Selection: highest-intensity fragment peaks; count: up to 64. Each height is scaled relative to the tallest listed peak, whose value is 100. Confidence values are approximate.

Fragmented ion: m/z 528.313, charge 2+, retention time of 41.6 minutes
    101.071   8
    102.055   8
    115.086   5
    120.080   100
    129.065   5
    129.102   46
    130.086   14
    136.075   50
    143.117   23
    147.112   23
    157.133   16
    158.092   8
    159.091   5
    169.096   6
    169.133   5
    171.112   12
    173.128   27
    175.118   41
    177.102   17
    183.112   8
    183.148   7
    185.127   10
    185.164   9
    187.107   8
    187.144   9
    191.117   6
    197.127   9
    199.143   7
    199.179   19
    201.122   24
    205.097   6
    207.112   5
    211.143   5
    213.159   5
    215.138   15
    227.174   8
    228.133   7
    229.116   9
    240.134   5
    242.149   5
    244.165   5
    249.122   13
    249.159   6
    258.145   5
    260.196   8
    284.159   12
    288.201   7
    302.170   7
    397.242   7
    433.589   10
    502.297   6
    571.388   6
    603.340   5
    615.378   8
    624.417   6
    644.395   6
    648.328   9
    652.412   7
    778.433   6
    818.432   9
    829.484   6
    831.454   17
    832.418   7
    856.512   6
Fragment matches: y1+ 175.118; y2+ 288.201; y5+ 571.388; a1+ 101.071; a2+ 158.092
ID: QGADIIAVIR
Probability correct: 65%
Other candidates: VSAEPTPLLK picked at isotope +1 (prob. 15%); something unlisted (prob. 20%)
Different peptides fit this precursor.
Measured neutral mass: 1054.611 Da

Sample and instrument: The peptides result from digestion with trypsin. Which instrument? Q Exactive HF.